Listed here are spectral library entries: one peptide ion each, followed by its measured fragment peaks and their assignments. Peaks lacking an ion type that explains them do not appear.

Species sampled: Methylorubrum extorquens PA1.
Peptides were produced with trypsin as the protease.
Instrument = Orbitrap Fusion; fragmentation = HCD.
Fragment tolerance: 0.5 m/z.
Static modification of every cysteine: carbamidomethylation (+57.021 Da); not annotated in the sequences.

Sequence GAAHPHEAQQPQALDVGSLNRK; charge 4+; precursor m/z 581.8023
  m/z 129.16 (138) b2
  m/z 200.14 (122) b3
  m/z 337.16 (335) b4
  m/z 350.71 (346) b7++
  m/z 386.40 (184) b8++
  m/z 387.23 (386) y7++
  m/z 450.27 (500) b9++
  m/z 514.33 (665) b10++
  m/z 563.05 (284) b11++
  m/z 601.15 (179) y11++
  m/z 617.42 (232) y5
  m/z 649.33 (999) y12++
  m/z 662.52 (580) b13++
  m/z 674.44 (551) y6
  m/z 675.37 (272) y6 isotope
  m/z 771.49 (164) b8
  m/z 773.55 (220) y7
  m/z 776.55 (195) b15++
  m/z 888.66 (141) y8
  m/z 899.54 (298) b9
  m/z 900.56 (112) b9 isotope
  m/z 1072.68 (137) y10
Confidence in the match: 99%

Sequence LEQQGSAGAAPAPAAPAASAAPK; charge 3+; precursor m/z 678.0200
  m/z 129.14 (62) y1-H2O
  m/z 243.14 (64) b2
  m/z 244.16 (123) y2
  m/z 356.81 (383) y8++
  m/z 386.25 (88) y4
  m/z 392.20 (104) y9++
  m/z 476.32 (925) y11++
  m/z 506.02 (117) b11++
  m/z 512.18 (125) y12++
  m/z 526.28 (100) y6-H2O
  m/z 544.35 (99) y6
  m/z 560.32 (75) y13++
  m/z 672.09 (134) precursor-H2O+++
  m/z 712.49 (999) y8
  m/z 713.54 (251) y8 isotope
  m/z 771.47 (115) b8
  m/z 783.63 (335) y9
  m/z 784.53 (105) y9 isotope
  m/z 842.44 (228) b9
  m/z 854.64 (189) y10
  m/z 913.52 (213) b10
  m/z 951.60 (663) y11
  m/z 952.56 (144) y11 isotope
  m/z 1022.69 (107) y12
  m/z 1119.68 (168) y13
  m/z 1120.78 (58) y13 isotope
Confidence in the match: 99%

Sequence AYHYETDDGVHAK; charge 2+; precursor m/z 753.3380
  m/z 110.25 (202) imm(H)
  m/z 129.18 (50) y1-H2O
  m/z 136.21 (71) imm(Y)
  m/z 207.13 (48) a2
  m/z 218.17 (118) y2
  m/z 354.18 (249) b3-H2O
  m/z 355.20 (189) y3
  m/z 372.13 (516) b3
  m/z 373.10 (64) b3 isotope
  m/z 511.30 (204) y5
  m/z 535.25 (130) b4
  m/z 626.28 (101) y6
  m/z 627.35 (198) y11-H2O++
  m/z 636.47 (999) y11++
  m/z 644.99 (281) b11++
  m/z 664.36 (75) b5
  m/z 680.47 (128) b12++
  m/z 718.02 (94) y12++
  m/z 741.49 (60) y7
  m/z 744.67 (107) precursor-H2O++
  m/z 842.57 (144) y8
  m/z 843.52 (59) y8 isotope
  m/z 971.50 (238) y9
  m/z 972.56 (102) y9 isotope
  m/z 995.46 (84) b8
  m/z 1116.50 (75) y10-H2O
  m/z 1134.51 (423) y10
  m/z 1135.53 (225) y10 isotope
  m/z 1151.55 (120) b10
  m/z 1271.67 (45) y11
Confidence in the match: 99%

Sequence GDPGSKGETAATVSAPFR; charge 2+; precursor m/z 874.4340
  m/z 242.12 (36) a3
  m/z 511.17 (22) y10++
  m/z 577.42 (21) y5
  m/z 668.05 (31) y13++
  m/z 700.45 (25) a8
  m/z 728.54 (26) b8
  m/z 788.60 (999) y16++
  m/z 830.69 (38) y8-H2O
  m/z 848.45 (39) y8
  m/z 849.44 (14) y8 isotope
  m/z 865.67 (84) precursor-H2O++
  m/z 919.79 (33) y9
  m/z 1020.74 (46) y10
  m/z 1021.64 (19) y10 isotope
  m/z 1149.83 (44) y11
  m/z 1206.72 (109) y12
  m/z 1207.63 (19) y12 isotope
Confidence in the match: 99%